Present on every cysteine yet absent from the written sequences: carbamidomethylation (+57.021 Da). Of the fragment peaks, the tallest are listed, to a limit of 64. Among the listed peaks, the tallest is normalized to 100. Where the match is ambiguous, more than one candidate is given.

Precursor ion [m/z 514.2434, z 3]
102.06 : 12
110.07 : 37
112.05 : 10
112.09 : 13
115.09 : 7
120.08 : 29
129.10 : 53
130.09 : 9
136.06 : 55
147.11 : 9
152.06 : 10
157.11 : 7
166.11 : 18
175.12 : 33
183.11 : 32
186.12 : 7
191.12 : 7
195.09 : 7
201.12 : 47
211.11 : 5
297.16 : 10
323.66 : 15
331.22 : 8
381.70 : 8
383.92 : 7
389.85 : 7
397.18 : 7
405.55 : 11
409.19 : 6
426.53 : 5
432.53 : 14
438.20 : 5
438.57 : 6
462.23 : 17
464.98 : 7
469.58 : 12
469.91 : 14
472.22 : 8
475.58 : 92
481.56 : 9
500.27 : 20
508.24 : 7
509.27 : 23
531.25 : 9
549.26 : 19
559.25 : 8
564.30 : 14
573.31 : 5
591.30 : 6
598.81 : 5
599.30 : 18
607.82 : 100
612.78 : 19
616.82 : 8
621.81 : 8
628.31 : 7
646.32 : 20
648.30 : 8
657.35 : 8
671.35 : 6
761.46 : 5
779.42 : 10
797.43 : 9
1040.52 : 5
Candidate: EVS(+79.97)QSRKPSASER, 0.50 or EVSQS(+79.97)RKPSASER, 0.45
Too few site-determining ions to place the modification firmly.
Species: Homo sapiens; Measured neutral mass: 1539.708 Da
Fragment annotation, taking the likeliest candidate: 102.06 (a1) | 112.09 (imm R-NH3) | 157.11 (y1-H2O) | 175.12 (y1) | 201.12 (a2) | 211.11 (b2-H2O) | 323.66 (y6++) | 438.20 (y11+++) | 462.23 (y4) | 500.27 (y9-H2O++) | 508.24 (precursor-H2O+++) | 509.27 (y9++) | 531.25 (y5-H2O) | 549.26 (y5) | 564.30 (y10-H2O++) | 573.31 (y10++) | 607.82 (y11-H3PO4++) | 628.31 (y6-H2O) | 646.32 (y6) | 648.30 (y11-NH3++) | 657.35 (y12-H3PO4++) | 797.43 (b7-H3PO4)

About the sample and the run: The sample originates from Homo sapiens. Conditions of this sample: material: cultured cells (cell line). Acquisition instrument: Q Exactive HF.